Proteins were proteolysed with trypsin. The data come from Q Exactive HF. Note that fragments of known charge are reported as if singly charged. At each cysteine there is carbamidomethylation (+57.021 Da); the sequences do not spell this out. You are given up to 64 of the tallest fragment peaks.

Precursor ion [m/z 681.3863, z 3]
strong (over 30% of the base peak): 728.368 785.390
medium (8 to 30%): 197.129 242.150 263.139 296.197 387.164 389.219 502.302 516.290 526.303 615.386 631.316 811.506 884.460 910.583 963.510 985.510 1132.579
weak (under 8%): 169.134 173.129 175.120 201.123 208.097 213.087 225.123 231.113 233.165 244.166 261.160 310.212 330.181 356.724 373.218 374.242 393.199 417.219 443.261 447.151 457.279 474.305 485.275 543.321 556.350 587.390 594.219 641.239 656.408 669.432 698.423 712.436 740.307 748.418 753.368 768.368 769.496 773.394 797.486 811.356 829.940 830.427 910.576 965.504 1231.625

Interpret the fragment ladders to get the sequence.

With a charge of 3+, the precursor at m/z 681.3863 amounts to 2041.137 Da as a neutral molecule.

Series: y; read from: C-terminus; start: water plus a proton (19.018):
y1 175.120: +156.102 = R
y3 417.219: +242.099 = a gap that could be N + Q
y4 516.290: +99.071 = V
y5 631.316: +115.026 = D
y6 728.368: +97.052 = P
y7 785.390: +57.022 = G
y8 884.460: +99.070 = V
y9 985.510: +101.050 = T
y10 1132.579: +147.069 = F
Taking the last y ion from MH+ leaves 909.57 = residues left unassigned

The b series goes from the N-terminus, and its starting value is a proton (1.007):
b2 242.150: +241.143 = a gap that could be L/I + Q
b3 389.219: +147.069 = F
b4 502.302: +113.083 = L/I
b5 615.386: +113.084 = L/I
b6 712.436: +97.050 = P
b7 811.506: +99.070 = V
b8 910.576: +99.070 = V

These singly charged ions give only part of the sequence: [241.143]FLLPVVFTVGPDV[242.099]R. Leu and Ile weigh the same, so both are written L.

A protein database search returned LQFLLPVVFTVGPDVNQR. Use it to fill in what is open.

LQ accounts for the 241.143 gap (calc. 241.143).
NQ accounts for the 242.099 gap (calc. 242.102).
Whole peptide: calculated 2041.136 Da, measured 2041.137.

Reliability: 99%
What each peak is:
| m/z | ion |
|---|---|
| 175.120 | y1 |
| 417.219 | y3 |
| 516.290 | y4 |
| 631.316 | y5 |
| 728.368 | y6 |
| 785.390 | y7 |
| 393.199 | y7++ |
| 884.460 | y8 |
| 985.510 | y9 |
| 1132.579 | y10 |
| 242.150 | b2 |
| 389.219 | b3 |
| 502.302 | b4 |
| 615.386 | b5 |
| 712.436 | b6 |
| 811.506 | b7 |
| 910.576 | b8 |
| 768.368 | y7-NH3 |
| 225.123 | b2-NH3 |
| 485.275 | b4-NH3 |
| 474.305 | a4 |
| 587.390 | a5 |
| 169.134 | internal PV-CO |
| 173.129 | internal TV-CO |
| 197.129 | internal PV |
| 201.123 | internal TV |
| 213.087 | internal PD |
| 233.165 | internal FL-CO |
| 261.160 | internal FL |
| 296.197 | internal PVV |
| 310.212 | internal LPV |
| 374.242 | internal FLL |